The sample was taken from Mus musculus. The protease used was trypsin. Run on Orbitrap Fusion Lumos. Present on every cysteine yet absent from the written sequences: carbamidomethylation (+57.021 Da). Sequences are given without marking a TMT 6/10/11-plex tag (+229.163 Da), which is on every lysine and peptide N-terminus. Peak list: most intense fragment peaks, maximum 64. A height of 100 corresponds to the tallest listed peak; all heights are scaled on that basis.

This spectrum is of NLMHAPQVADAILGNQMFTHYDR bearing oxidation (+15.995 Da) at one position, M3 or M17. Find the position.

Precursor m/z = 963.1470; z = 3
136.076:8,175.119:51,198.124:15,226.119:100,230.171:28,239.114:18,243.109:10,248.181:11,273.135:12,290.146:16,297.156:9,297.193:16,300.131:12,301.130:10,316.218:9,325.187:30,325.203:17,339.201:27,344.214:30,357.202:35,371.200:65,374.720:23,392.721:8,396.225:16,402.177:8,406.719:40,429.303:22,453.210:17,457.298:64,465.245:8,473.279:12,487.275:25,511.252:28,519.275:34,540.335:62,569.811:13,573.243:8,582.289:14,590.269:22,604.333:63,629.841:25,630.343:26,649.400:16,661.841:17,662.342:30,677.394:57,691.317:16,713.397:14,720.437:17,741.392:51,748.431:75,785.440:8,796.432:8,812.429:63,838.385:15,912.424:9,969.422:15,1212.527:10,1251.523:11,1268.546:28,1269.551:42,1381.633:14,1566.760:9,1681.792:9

The evidence from b4++ at 371.200, b3 at 604.333 and b5 at 812.429 fits M3 and not M17. M3 is the site: NLM(ox)HAPQVADAILGNQMFTHYDR.

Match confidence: almost certain, 99%
Annotation: 175.119 is y1; 290.146 is y2; 453.210 is y3; 590.269 is y4; 691.317 is y5; 838.385 is y6; 969.422 is y7; 1268.546 is y10; 1381.633 is y11; 344.214 is b1; 457.298 is b2; 604.333 is b3; 741.392 is b4; 371.200 is b4++; 812.429 is b5; 406.719 is b5++; 519.275 is b7++; 661.841 is b10++; 573.243 is y4-NH3; 1251.523 is y10-NH3; 540.335 is b3-CH4SO; 677.394 is b4-CH4SO; 748.431 is b5-CH4SO; 316.218 is a1; 429.303 is a2; 713.397 is a4; 198.124 is int(PQ-CO); 226.119 is int(PQ); 239.114 is int(TH); 243.109 is int(NQ); 273.135 is int(HY-CO); 297.156 is int(APQ); 300.131 is int(GNQ); 301.130 is int(HY); 325.187 is int(PQV); 396.225 is int(APQV); 402.177 is int(THY); 511.252 is int(PQVAD); 582.289 is int(PQVADA); 136.076 is imm(Y); 230.171 is intact tag; 1269.551 is y10 13C